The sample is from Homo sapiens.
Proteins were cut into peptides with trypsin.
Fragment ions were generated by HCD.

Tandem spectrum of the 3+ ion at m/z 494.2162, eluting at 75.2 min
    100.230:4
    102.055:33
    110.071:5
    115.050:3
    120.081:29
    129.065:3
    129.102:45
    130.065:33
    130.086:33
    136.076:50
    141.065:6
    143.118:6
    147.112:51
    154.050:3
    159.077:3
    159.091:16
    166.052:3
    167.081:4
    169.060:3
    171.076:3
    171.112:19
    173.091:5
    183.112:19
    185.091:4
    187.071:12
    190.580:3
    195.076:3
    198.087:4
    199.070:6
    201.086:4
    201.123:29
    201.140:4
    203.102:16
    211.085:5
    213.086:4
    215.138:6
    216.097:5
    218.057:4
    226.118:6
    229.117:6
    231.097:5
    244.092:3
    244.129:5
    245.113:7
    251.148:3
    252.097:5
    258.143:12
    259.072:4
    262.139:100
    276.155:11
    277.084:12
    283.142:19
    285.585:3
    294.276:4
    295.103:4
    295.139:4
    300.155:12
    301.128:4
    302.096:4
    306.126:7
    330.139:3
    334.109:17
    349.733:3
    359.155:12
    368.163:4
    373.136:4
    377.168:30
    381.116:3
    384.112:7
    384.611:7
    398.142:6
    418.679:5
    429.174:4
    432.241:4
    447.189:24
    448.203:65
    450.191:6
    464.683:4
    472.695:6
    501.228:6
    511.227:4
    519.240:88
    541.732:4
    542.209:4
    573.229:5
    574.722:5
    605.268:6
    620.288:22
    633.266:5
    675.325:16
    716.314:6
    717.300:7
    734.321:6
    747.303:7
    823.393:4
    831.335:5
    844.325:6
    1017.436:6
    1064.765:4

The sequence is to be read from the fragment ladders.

Precursor m/z = 494.2162, charge = 3+, neutral mass = 1479.627 Da.

The y series is read from the C-terminus and starts from water plus a proton (19.018):
y1 147.112: +128.094 = K
y2 262.139: +115.027 = D
y3 377.168: +115.029 = D
y4 448.203: +71.035 = A
y5 519.240: +71.037 = A
y6 620.288: +101.048 = T
Spacing between the final y ion and MH+: 860.35 = a gap (residues unknown)

b-ion ladder, read starting at the N-terminus, from a single proton (1.007):
b2 171.112: +170.105 = a mass that would fit A + V, or G + L/I
b3 300.155: +129.043 = E
b4 447.189: +147.034 = M(+15.99)
b5 633.266: +186.077 = W

Joining the ladders at b 633.266 and y 620.288: 228.09 = a mass that would fit M + P, or N + N

Putting the steps together: [170.105 Da]EM[Oxidation]W[228.09 Da]TAADDK. This is not a full sequence.

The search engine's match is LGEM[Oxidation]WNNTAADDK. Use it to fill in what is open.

170.105: LG, 170.106 by calculation
228.09: NN, 228.086 by calculation
Whole peptide: calculated 1479.630 Da, measured 1479.627.

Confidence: very high, 99%
Fragment annotation:
imm. E: 102.055
y1-18: 129.102
y1-17: 130.086
a2: 143.118
y1: 147.112
internal GE-28: 159.077
imm. W: 159.091
internal GE-18: 169.060
b2: 171.112
internal TA: 173.091
internal GE: 187.071
internal NT-18: 198.087
internal NT: 216.097
y2-18: 244.129
y2-17: 245.113
internal EM[Oxidation]-18: 259.072
y2: 262.139
internal EM[Oxidation]: 277.084
b3: 300.155
internal WN: 301.128
internal ADD: 302.096
internal NNT: 330.139
y3-18: 359.155
internal AADD: 373.136
y3: 377.168
b4: 447.189
y4: 448.203
y5-18: 501.228
y5: 519.240
y6: 620.288
b5: 633.266
y7-18: 716.314
y7-17: 717.300
b7-17: 844.325